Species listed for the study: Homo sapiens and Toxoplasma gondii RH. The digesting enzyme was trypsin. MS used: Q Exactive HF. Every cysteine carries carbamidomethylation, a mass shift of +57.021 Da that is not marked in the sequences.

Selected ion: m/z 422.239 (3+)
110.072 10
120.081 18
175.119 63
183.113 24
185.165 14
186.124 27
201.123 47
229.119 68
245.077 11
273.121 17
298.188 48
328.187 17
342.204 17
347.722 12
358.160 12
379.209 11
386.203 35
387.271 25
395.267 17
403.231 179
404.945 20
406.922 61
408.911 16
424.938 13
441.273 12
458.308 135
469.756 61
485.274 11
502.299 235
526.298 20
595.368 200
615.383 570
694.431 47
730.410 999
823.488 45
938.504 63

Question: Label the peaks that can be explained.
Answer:
m/z 175.119: y1 +R
m/z 387.271: y3 +VL
m/z 458.308: y4 +A
m/z 595.368: y5 +H
m/z 298.188: y5^2
m/z 694.431: y6 +V
m/z 347.722: y6^2
m/z 938.504: y8 +DE
m/z 469.756: y8^2
m/z 526.298: y9^2 +L
m/z 186.124: a2
m/z 328.187: internal VLD
m/z 358.160: internal LDE
m/z 110.072: imm(H)

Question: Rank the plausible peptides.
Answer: NVLDEVHAVLR
Certainty: confident, 99%

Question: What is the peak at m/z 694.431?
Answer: m/z 694.431 is due to y6, that is, the last 6 residues (VHAVLR), charge 1+.